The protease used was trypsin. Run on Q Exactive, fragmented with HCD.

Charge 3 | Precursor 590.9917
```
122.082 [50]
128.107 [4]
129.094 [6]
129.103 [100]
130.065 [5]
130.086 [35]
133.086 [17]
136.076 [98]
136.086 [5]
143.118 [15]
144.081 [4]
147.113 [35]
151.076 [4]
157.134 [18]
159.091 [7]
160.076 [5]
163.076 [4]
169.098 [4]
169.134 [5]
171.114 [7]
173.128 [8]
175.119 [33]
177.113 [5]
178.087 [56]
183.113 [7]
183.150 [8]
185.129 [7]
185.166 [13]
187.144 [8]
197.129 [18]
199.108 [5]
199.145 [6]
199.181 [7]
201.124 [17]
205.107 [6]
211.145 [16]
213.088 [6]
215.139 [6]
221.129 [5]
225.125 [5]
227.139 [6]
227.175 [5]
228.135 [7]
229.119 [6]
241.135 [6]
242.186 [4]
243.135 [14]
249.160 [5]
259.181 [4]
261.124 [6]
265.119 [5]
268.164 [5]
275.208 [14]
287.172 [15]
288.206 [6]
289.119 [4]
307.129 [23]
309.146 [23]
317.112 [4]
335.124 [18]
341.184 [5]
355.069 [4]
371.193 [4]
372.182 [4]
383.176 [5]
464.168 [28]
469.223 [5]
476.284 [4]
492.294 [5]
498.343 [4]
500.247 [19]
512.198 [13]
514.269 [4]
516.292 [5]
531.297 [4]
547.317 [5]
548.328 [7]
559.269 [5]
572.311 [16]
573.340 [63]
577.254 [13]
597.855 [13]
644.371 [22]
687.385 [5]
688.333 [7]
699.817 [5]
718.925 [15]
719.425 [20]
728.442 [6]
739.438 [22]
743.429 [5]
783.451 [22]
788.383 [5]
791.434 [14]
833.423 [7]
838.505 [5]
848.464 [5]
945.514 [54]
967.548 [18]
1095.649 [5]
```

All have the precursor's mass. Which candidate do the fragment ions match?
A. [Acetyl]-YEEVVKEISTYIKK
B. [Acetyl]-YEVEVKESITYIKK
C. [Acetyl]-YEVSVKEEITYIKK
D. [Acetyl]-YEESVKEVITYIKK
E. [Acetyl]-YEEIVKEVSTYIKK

Answer: E
Matching b and y ions: 7 for A, 5 for B, 5 for C, 6 for D and 13 for E.

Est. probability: 85%
Identified fragments: 129.103 [y1-18], 130.086 [y1-17], 136.076 [immonium Y], 147.113 [y1], 178.087 [a1], 275.208 [y2], 307.129 [a2], 317.112 [b2-18], 335.124 [b2], 464.168 [b3], 548.328 [y9^2], 577.254 [b4], 597.855 [y10^2], 718.925 [y12^2], 719.425 [y12^2 13C], 739.438 [y6], 783.451 [y13^2], 838.505 [y7], 967.548 [y8], 1095.649 [y9]